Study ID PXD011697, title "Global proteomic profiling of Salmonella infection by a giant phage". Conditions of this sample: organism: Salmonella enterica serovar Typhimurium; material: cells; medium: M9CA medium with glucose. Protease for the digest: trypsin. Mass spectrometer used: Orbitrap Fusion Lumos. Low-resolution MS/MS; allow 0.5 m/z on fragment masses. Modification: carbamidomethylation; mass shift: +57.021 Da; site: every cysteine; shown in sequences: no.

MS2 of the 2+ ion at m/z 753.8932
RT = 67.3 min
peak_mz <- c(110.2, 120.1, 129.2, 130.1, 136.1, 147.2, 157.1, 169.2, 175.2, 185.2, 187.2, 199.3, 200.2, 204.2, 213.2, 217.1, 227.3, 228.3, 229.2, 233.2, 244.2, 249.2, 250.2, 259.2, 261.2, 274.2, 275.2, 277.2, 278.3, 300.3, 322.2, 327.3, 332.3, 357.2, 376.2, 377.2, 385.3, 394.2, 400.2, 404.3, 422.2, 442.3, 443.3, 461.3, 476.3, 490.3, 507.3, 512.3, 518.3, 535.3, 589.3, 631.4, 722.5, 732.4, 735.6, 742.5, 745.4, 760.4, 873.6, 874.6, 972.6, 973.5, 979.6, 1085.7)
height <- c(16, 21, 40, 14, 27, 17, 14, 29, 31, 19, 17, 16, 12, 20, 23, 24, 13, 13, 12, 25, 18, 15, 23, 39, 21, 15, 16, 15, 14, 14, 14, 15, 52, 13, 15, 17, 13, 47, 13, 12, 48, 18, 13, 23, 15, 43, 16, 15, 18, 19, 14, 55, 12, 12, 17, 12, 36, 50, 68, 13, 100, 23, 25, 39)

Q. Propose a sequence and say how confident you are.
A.
1. GSNYIVIEGLEGAGK: 99%

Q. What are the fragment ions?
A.
129.2,y1-H2O
136.1,Y immonium
147.2,y1
187.2,y2-NH3
204.2,y2
259.2,b3
275.2,y3
332.3,y4
394.2,a4
404.3,b4-H2O
422.2,b4
461.3,y5
507.3,a5
518.3,b5-NH3
535.3,b5
631.4,y7
742.5,y8-H2O
745.4,precursor-H2O^2
760.4,y8
873.6,y9
874.6,y9 13C
972.6,y10
973.5,y10 13C
1085.7,y11

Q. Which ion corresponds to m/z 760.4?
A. m/z 760.4 is identified as y8, representing the last 8 residues (EGLEGAGK), charge 1+.

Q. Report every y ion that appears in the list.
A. y1, y2, y3, y4, y5, y7, y8, y9, y10 and y11.

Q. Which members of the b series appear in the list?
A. b3, b4 and b5.

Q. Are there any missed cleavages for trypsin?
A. Missed cleavages: none.